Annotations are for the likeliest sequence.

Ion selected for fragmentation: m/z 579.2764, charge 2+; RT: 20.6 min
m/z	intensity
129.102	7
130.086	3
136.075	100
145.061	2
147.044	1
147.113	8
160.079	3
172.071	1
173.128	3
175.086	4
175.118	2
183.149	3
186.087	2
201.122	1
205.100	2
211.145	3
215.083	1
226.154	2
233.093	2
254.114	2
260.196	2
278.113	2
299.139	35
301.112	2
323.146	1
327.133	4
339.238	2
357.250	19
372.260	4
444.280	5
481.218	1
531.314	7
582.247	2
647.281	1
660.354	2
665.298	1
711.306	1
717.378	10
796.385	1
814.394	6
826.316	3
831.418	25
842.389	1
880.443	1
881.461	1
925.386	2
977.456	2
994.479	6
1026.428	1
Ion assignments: 147.11 (y1 +K), 260.20 (y2 +L), 357.25 (y3 +P), 444.28 (y4 +S), 531.31 (y5 +S), 660.35 (y6 +E), 717.38 (y7 +G), 831.42 (y8 +N), 994.48 (y9 +Y), 327.13 (b2 +YY), 129.10 (y1-18), 130.09 (y1-17), 339.24 (y3-18), 814.39 (y8-17), 977.46 (y9-17), 299.14 (a2), 172.07 (internal NG), 183.15 (internal PL-28), 211.15 (internal PL), 278.11 (internal YN), 301.11 (internal NGE), 136.08 (imm. Y)
Peptide candidates: {"YYNGESSPLK": "99%"}
Modified residues: none | Calculated mass: 1156.5401 Da | Bond coverage: 9 of 9 | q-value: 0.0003 | Precursor neutral mass: 1156.538 Da | Residues the ladder does not order: none
Likely co-fragmented peptide: MTVDEYEDR [z=2] - 175.12 (y1), 233.09 (b2), 582.25 (y4), 826.32 (y6), 925.39 (y7), 1026.43 (y8)

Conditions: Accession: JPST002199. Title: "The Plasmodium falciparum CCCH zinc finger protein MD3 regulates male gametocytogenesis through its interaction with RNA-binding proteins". The sample: organism: Plasmodium falciparum. Protease used: trypsin. Fragment ions were generated by HCD.